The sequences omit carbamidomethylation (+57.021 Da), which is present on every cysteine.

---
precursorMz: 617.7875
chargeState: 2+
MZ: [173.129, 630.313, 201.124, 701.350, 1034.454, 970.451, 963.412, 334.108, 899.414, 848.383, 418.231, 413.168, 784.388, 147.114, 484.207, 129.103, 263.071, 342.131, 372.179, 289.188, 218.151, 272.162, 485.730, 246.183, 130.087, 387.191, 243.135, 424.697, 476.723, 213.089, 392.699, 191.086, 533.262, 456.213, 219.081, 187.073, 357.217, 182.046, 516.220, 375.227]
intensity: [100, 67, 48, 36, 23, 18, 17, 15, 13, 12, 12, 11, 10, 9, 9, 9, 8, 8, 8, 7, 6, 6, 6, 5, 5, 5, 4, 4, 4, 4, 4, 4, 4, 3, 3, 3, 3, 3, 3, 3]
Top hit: SLADM[Oxidation]APDEAAK - confident, 99%
Modified residues: oxidation on M5
Molecular formula: C50H83N13O21S
Theoretical neutral mass: 1233.5547 Da
Precursor mass error: +4.6 ppm
Intensity explained: 93%
Bond coverage: 10 of 11
Protein: Obg-like ATPase 1 (YchF1, Q9SA73)
Position in protein: 269-280
Taxon: Arabidopsis thaliana
Precursor neutral mass: 1233.560 Da
Residues whose order the peaks leave open: S1-L2
Peaks accounted for: 147.11 y1, 218.15 y2, 289.19 y3, 418.23 y4, 533.26 y5, 630.31 y6, 701.35 y7, 848.38 y8, 424.70 y8++, 963.41 y9, 1034.45 y10, 201.12 b2, 272.16 b3, 387.19 b4, 129.10 y1-H2O, 130.09 y1-NH3, 784.39 y8-CH4SO, 392.70 y8-CH4SO++, 899.41 y9-CH4SO, 970.45 y10-CH4SO, 516.22 b5-H2O, 173.13 a2, 187.07 internal AD, 191.09 internal M[Oxidation]A-CO, 213.09 internal PD, 219.08 internal M[Oxidation]A, 263.07 internal DM[Oxidation], 334.11 internal ADM[Oxidation], 342.13 internal PDE, 413.17 internal APDE, 484.21 internal PDEAA

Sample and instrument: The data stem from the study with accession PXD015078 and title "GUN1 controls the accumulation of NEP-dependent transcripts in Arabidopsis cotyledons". In terms of species, the sample is from Arabidopsis thaliana. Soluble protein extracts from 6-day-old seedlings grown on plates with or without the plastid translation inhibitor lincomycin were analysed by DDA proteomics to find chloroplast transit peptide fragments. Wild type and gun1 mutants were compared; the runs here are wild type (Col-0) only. Conditions of this sample: strain: Col-0; genotype: wild type; material: seedlings (cotyledons); treatment: lincomycin; time: 6 days after sowing; extract: soluble protein fraction. The enzyme used for digestion was trypsin. Instrument of acquisition: Q Exactive.